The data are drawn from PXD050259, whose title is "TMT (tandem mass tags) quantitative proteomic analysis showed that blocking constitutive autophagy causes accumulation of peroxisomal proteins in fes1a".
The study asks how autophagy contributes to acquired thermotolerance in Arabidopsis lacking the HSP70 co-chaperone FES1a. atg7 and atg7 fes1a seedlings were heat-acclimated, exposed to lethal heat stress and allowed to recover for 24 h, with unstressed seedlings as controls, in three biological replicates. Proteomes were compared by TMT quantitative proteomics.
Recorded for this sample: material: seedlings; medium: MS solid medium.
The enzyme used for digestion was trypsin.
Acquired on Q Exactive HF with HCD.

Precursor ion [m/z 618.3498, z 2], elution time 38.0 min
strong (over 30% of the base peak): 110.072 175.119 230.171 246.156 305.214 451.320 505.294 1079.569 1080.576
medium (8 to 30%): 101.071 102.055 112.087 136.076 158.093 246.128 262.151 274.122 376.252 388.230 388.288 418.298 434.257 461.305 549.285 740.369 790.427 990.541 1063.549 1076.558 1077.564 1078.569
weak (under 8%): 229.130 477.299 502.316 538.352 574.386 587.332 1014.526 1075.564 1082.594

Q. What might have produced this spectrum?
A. (+304.21)-GVITAEDAR
Match confidence: 0.95

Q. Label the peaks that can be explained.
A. 246.156 = y2 | 175.119 = y1 | 305.214 = intact tag | 158.093 = y1-NH3 | 102.055 = E immonium | 461.305 = b2 | 112.087 = R-NH3 immonium | 990.541 = b7 | 229.130 = y2-NH3 | 574.386 = b3